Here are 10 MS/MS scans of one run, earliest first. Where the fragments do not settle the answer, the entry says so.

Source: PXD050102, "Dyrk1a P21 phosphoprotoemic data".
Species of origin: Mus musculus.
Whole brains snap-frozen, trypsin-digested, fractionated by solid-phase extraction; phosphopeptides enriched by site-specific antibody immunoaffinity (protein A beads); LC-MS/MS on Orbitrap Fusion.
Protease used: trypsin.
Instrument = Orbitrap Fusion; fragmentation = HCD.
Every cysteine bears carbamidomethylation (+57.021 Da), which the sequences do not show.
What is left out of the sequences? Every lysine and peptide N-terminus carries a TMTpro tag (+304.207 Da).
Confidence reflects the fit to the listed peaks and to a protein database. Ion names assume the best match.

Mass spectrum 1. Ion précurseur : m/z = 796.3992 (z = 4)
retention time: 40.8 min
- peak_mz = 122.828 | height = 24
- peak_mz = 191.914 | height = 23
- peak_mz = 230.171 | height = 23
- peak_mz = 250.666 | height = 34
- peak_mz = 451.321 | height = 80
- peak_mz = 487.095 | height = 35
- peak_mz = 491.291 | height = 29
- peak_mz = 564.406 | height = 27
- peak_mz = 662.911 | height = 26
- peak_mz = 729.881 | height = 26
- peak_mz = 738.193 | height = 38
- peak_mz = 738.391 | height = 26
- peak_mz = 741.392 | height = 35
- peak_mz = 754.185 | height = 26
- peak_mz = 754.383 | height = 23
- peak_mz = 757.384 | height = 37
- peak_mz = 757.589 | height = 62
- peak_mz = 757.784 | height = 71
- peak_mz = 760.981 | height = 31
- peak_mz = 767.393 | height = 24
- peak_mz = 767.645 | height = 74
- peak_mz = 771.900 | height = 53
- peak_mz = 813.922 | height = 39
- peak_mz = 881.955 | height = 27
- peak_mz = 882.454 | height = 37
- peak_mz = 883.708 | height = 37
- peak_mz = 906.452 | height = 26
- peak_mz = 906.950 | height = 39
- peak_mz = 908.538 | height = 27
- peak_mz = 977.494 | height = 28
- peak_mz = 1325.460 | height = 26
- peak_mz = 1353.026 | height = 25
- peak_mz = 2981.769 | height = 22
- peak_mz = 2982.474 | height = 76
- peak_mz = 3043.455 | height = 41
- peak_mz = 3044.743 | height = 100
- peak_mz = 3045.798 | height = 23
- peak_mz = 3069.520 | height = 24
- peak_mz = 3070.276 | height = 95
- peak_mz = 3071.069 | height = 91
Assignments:
m/z 451.321: y1
m/z 564.406: y2
m/z 908.538: y5
m/z 729.881: y11^2
m/z 906.452: y20^3
Suggested sequence: CDS(+79.97)ASSTPKTPDGGHSSQEIK with an M+1 precursor
Estimated confidence: 0.25
Next best: CDSASST(+79.97)PKTPDGGHSSQEIK with an M+1 precursor, probability 0.20; CDSAS(+79.97)STPKTPDGGHSSQEIK with an M+1 precursor, probability 0.15; CDSASSTPKT(+79.97)PDGGHSSQEIK with an M+1 precursor, probability 0.15

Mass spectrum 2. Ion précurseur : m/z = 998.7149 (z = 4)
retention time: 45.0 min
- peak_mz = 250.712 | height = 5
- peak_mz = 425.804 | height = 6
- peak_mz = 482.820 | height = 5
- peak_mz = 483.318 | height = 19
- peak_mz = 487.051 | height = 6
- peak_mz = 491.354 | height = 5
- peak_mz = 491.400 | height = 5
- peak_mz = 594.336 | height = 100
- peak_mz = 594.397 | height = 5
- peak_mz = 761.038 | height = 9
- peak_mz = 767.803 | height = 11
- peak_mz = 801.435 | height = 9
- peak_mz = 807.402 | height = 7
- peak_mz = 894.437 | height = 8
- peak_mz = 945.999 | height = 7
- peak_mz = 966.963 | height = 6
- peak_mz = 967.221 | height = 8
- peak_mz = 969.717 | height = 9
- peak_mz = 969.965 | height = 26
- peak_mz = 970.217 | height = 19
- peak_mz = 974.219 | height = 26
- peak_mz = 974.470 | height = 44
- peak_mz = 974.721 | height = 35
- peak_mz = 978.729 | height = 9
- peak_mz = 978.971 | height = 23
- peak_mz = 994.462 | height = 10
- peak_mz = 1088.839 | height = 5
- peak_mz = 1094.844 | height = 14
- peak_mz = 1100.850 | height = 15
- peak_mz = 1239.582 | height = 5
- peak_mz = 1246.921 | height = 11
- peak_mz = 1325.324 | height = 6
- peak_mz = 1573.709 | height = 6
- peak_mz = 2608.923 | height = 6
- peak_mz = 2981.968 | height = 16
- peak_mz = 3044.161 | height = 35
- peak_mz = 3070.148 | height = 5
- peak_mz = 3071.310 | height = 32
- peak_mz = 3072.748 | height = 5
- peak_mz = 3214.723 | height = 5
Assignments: no assignments
Suggested sequence: no confident match

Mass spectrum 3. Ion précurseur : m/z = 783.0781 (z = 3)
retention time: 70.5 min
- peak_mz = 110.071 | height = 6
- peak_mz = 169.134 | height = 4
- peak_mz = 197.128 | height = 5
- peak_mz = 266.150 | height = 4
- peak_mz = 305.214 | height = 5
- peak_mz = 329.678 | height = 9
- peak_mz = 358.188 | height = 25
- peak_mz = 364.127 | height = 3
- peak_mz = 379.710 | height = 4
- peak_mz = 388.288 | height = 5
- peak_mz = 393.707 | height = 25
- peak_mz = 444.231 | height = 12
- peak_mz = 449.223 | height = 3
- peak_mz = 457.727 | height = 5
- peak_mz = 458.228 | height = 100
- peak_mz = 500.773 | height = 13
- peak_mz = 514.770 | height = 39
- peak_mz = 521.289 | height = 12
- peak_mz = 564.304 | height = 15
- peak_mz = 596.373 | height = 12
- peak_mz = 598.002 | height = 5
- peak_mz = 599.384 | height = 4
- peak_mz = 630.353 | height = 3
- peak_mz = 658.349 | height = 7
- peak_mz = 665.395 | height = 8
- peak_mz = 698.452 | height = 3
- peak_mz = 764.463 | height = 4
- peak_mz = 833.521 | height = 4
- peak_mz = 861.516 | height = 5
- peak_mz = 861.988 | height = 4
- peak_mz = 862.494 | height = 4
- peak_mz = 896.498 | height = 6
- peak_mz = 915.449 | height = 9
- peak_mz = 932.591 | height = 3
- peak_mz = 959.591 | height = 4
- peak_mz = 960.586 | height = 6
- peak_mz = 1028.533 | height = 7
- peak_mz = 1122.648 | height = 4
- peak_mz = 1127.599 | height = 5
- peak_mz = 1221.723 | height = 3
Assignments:
m/z 521.289: b2
m/z 658.349: b3
m/z 329.678: b3^2
m/z 358.188: b4^2
m/z 393.707: b5^2
m/z 915.449: b6
m/z 458.228: b6^2
m/z 1028.533: b7
m/z 514.770: b7^2
m/z 1127.599: b8
m/z 564.304: b8^2
m/z 861.988: b10^2
m/z 959.591: y7-H3PO4
m/z 1122.648: y8-H3PO4
m/z 1221.723: y9-H3PO4
m/z 449.223: b6-H2O^2
m/z 896.498: b11-H3PO4^2
m/z 630.353: a3
m/z 169.134: int(PV-CO)
m/z 197.128: int(PV)
m/z 364.127: int(S(+79.97)PV)
m/z 596.373: int(YK)
m/z 110.071: Imm-H
m/z 305.214: whole tag
m/z 862.494: b10^2 isotope
Suggested sequence: TDHGAEIVYKS(+79.97)PVVSG
Estimated confidence: 0.98
Modifications: phosphorylation on S11
Precursor mass error: +0.3 ppm
Matched intensity: 79%

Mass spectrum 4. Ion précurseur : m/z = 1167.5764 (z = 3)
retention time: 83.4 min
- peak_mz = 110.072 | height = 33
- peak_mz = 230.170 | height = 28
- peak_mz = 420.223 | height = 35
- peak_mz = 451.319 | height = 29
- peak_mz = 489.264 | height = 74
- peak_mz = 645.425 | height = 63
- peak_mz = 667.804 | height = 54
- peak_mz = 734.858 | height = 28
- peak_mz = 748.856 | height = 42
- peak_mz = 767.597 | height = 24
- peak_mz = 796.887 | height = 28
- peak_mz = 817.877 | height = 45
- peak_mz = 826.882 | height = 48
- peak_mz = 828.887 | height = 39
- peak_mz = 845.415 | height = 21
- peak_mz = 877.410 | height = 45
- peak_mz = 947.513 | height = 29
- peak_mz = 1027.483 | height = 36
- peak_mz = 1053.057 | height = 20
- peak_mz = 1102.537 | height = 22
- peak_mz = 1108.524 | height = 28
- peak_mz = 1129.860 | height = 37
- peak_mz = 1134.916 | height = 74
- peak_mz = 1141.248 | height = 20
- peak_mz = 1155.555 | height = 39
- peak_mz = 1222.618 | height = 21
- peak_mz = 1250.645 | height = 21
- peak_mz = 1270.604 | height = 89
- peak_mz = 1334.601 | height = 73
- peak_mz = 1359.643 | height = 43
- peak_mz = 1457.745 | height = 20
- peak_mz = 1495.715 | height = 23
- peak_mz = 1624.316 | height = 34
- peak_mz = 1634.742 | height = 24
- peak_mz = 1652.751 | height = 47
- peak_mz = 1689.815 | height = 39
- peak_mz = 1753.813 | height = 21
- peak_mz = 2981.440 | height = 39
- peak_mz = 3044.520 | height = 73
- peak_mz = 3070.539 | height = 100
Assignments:
m/z 451.319: y1
m/z 645.425: y3
m/z 947.513: y14^2
m/z 1053.057: y16^2
m/z 1250.645: y21^2
m/z 1457.745: y25^2
m/z 489.264: b2-H3PO4
m/z 1134.916: prec-H3PO4^3
Suggested sequence: S(+79.97)DPTSEGPGPSPNPPSWVRPDNEAPPK
Estimated confidence: 0.50
Next best: SDPT(+79.97)SEGPGPSPNPPSWVRPDNEAPPK, probability 0.05

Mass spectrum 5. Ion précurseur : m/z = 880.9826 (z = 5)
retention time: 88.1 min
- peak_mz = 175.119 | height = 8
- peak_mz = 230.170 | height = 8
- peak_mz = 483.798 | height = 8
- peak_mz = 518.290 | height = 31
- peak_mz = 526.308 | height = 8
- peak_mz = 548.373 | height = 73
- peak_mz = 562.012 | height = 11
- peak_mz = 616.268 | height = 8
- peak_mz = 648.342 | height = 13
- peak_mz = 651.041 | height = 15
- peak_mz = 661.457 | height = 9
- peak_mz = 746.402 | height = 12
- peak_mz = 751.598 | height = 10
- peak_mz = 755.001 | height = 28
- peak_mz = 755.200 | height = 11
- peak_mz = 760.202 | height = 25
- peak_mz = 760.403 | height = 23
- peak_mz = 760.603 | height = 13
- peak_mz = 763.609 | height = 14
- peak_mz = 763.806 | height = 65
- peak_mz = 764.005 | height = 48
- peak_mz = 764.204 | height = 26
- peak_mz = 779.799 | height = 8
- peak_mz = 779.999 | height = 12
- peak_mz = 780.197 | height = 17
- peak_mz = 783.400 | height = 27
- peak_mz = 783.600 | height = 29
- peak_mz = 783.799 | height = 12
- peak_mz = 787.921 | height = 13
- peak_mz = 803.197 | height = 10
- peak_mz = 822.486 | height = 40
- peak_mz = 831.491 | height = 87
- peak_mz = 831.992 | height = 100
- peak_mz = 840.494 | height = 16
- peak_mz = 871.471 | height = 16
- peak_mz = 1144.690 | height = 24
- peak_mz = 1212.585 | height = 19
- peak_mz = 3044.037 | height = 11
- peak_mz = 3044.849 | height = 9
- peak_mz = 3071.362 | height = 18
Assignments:
m/z 175.119: y1
m/z 616.268: b3
m/z 518.290: b3-H3PO4
Suggested sequence: GS(+79.97)SWGGSSSAFIHQIENQGSPGQPCRSSSHDEEENNR with an M+1 precursor
Estimated confidence: 0.30
Next best: GSS(+79.97)WGGSSSAFIHQIENQGSPGQPCRSSSHDEEENNR with an M+1 precursor, probability 0.25

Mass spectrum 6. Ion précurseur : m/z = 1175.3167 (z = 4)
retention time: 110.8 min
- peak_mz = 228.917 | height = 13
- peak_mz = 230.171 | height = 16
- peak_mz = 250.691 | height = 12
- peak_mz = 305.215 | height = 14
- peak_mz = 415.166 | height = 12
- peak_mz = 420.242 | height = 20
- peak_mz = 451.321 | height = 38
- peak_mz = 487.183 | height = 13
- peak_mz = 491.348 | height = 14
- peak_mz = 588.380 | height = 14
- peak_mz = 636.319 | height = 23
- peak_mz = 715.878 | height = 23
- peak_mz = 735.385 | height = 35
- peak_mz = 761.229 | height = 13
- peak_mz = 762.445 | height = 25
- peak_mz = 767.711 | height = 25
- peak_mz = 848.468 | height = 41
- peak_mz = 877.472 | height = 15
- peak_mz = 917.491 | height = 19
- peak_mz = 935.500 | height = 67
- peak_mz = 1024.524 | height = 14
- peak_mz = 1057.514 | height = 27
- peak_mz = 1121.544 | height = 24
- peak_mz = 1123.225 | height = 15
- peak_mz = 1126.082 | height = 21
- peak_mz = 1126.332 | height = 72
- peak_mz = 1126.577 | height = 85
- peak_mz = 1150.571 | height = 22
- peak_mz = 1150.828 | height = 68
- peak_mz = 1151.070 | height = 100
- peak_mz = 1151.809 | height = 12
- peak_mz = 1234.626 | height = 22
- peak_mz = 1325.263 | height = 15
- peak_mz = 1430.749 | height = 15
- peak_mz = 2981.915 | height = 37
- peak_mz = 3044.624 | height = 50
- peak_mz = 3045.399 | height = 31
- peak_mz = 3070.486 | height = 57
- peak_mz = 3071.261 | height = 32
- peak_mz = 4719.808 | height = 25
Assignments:
m/z 451.321: y1
m/z 588.380: y2
m/z 762.445: y4
m/z 877.472: y5
m/z 1121.544: y7
m/z 1430.749: y10
m/z 715.878: y10^2
m/z 420.242: b1
m/z 636.319: b3
m/z 735.385: b4
m/z 848.468: b5
m/z 935.500: b6
m/z 1234.626: b9
m/z 917.491: b6-H2O
m/z 1150.571: prec-H3PO4^4
m/z 415.166: int(PMAD)
m/z 305.215: whole tag
m/z 1150.828: prec-H3PO4^4 isotope
m/z 1151.070: prec-H3PO4^4 2nd isotope
Suggested sequence: DSEVLSPMADESLAVSHKDS(+79.97)LEAS(+79.97)PVLEDN(+0.98)SSHK with an M+1 precursor
Estimated confidence: 0.90
Modifications: phosphorylation on S20, phosphorylation on S24 and deamidation on N30
Matched intensity: 50%

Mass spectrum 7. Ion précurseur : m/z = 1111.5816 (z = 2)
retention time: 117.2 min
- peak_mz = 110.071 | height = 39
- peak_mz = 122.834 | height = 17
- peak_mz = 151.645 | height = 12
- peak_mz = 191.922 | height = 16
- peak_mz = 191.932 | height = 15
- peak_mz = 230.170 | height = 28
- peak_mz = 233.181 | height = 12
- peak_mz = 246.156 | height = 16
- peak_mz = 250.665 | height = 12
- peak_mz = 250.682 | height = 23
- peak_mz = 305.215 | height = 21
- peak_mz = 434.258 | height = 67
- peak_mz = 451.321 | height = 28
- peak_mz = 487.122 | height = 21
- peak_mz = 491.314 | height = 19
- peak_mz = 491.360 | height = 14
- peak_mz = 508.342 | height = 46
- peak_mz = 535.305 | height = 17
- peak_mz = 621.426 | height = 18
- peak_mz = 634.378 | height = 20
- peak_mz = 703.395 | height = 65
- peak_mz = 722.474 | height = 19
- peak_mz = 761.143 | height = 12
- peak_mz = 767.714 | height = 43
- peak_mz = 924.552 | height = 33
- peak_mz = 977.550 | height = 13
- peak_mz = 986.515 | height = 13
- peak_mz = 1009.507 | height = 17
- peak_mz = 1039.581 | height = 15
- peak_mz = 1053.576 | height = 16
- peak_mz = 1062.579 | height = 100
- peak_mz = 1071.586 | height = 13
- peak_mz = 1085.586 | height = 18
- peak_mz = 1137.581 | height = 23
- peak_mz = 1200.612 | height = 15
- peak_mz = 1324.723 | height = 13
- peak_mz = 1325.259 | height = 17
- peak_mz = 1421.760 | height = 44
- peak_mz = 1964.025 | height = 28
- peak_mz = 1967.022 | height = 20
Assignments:
m/z 451.321: y1
m/z 508.342: y2
m/z 621.426: y3
m/z 722.474: y4
m/z 924.552: y6
m/z 1039.581: y7
m/z 1324.723: y10
m/z 1421.760: y11
m/z 434.258: b1
m/z 535.305: b2
m/z 634.378: b3
m/z 491.314: y2-NH3
m/z 703.395: b4-H3PO4
m/z 986.515: b7-H3PO4
m/z 1085.586: b8-H3PO4
m/z 1200.612: b9-H3PO4
m/z 1062.579: prec-H3PO4^2
m/z 305.215: whole tag
Suggested sequence: ETVS(+79.97)PGEVDAMTLGK
Estimated confidence: 0.99
Modifications: phosphorylation on S4
Precursor mass error: +13.0 ppm
Matched intensity: 57%

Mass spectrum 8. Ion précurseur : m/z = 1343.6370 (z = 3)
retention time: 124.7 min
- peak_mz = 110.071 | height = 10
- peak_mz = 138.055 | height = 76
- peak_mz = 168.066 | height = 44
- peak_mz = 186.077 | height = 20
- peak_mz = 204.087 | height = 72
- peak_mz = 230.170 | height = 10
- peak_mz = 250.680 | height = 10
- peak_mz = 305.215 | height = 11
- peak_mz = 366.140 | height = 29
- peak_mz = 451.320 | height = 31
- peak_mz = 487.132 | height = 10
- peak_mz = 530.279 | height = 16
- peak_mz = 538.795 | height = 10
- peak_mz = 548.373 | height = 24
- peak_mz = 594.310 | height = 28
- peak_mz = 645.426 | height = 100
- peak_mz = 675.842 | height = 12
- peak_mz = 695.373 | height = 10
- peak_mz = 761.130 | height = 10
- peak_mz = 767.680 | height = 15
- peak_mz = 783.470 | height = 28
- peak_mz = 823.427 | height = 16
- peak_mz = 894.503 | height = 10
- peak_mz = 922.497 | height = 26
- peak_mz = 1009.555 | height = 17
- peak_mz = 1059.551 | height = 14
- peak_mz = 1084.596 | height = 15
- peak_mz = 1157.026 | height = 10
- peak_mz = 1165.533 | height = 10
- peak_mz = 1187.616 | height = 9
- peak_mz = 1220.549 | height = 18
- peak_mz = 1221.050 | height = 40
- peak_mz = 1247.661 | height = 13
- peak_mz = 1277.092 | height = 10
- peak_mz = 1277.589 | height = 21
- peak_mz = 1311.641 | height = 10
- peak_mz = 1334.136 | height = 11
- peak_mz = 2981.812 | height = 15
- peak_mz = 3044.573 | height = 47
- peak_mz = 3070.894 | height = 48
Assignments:
m/z 451.320: y1
m/z 548.373: y2
m/z 645.426: y3
m/z 695.373: b3
m/z 823.427: b5
m/z 922.497: b6
m/z 1059.551: b7
m/z 530.279: b7^2
m/z 1187.616: b8
m/z 594.310: b8^2
m/z 675.842: b9^2
m/z 1220.549: b19^2
m/z 1277.092: b20^2
m/z 894.503: a6
m/z 110.071: Imm-H
m/z 305.215: whole tag
m/z 1221.050: b19^2 isotope
m/z 1277.589: b20^2 isotope
Suggested sequence: NFEAGVHQYIDTDTDDEGQLLYSVDSS(+79.97)PPK
Estimated confidence: 0.55
Next best: NFEAGVHQYIDTDTDDEGQLLY(+79.97)SVDSSPPK, probability 0.15; NFEAGVHQYIDTDTDDEGQLLYS(+79.97)VDSSPPK, probability 0.10; NFEAGVHQYIDTDTDDEGQLLYSVDS(+79.97)SPPK, probability 0.10

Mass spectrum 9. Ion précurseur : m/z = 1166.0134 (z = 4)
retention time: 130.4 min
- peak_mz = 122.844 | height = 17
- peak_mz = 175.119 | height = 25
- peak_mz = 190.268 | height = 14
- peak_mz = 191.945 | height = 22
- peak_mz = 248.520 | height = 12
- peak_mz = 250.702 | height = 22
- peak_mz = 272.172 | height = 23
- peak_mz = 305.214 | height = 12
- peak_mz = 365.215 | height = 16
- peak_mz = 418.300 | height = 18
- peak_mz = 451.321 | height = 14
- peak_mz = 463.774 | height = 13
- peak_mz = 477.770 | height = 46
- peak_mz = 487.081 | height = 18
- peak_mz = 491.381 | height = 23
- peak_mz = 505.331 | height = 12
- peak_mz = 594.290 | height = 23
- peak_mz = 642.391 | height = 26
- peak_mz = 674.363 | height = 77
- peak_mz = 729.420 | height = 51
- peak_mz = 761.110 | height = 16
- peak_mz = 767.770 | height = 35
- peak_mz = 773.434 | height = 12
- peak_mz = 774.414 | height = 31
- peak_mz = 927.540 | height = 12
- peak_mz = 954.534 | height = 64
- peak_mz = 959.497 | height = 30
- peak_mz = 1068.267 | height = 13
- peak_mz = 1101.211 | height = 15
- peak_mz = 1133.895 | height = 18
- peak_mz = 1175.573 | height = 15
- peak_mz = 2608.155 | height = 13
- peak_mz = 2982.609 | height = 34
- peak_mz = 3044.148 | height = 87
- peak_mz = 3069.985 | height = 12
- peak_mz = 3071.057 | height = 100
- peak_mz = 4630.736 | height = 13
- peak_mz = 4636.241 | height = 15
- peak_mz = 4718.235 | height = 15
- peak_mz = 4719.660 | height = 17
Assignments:
m/z 175.119: y1
m/z 674.363: y6
m/z 773.434: y7
m/z 959.497: y9
m/z 1175.573: y11
m/z 418.300: b1
m/z 505.331: b2
m/z 642.391: b3
m/z 729.420: b4
m/z 365.215: b4^2
m/z 954.534: b6
m/z 477.770: b6^2
m/z 774.414: b12^2
m/z 594.290: int(PPNLGD)
m/z 305.214: whole tag
Suggested sequence: LSHSPQPPNLGDPVEHLS(+79.97)ETS(+79.97)GDS(+79.97)LEAM(+15.99)SEGEVPSPFAR
Estimated confidence: 0.30
Next best: LSHSPQPPNLGDPVEHLS(+79.97)ET(+79.97)SGDS(+79.97)LEAM(+15.99)SEGEVPSPFAR, probability 0.15; LSHSPQPPNLGDPVEHLS(+79.97)ET(+79.97)S(+79.97)GDSLEAM(+15.99)SEGEVPSPFAR, probability 0.15; LSHSPQPPNLGDPVEHLSET(+79.97)S(+79.97)GDS(+79.97)LEAM(+15.99)SEGEVPSPFAR, probability 0.15

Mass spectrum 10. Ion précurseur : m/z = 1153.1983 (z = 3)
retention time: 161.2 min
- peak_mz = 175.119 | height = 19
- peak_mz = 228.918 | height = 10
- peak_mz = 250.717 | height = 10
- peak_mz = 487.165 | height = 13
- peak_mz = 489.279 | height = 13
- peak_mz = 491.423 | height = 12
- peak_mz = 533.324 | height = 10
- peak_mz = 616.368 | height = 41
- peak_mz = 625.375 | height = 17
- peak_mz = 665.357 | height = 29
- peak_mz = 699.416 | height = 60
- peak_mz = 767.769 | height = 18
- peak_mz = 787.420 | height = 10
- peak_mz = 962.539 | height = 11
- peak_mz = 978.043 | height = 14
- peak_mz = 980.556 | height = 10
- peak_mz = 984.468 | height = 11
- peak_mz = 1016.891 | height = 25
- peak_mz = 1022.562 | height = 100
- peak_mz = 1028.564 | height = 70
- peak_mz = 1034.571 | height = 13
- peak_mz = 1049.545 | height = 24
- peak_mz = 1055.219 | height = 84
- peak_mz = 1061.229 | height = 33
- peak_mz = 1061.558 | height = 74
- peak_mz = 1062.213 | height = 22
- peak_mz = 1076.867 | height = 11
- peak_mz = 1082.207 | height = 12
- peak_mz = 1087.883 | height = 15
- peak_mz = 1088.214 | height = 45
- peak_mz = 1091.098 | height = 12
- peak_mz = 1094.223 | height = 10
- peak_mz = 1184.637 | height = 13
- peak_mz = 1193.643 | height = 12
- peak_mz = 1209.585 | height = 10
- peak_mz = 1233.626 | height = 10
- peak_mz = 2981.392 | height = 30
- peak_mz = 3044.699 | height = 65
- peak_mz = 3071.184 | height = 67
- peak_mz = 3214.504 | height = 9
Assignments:
m/z 175.119: y1
m/z 489.279: y4
m/z 699.416: y6
m/z 665.357: y11^2
m/z 962.539: y9-H3PO4
m/z 616.368: y11-H3PO4^2
m/z 984.468: b6-H3PO4
m/z 1209.585: b9-H3PO4
Suggested sequence: MS(+79.97)RGS(+79.97)VGPAPS(+79.97)LSELDLRPPS(+79.97)PINLSR
Estimated confidence: 0.40
Next best: MS(+79.97)RGS(+79.97)VGPAPSLS(+79.97)ELDLRPPS(+79.97)PINLSR, probability 0.35; MS(+79.97)RGSVGPAPS(+79.97)LS(+79.97)ELDLRPPS(+79.97)PINLSR, probability 0.05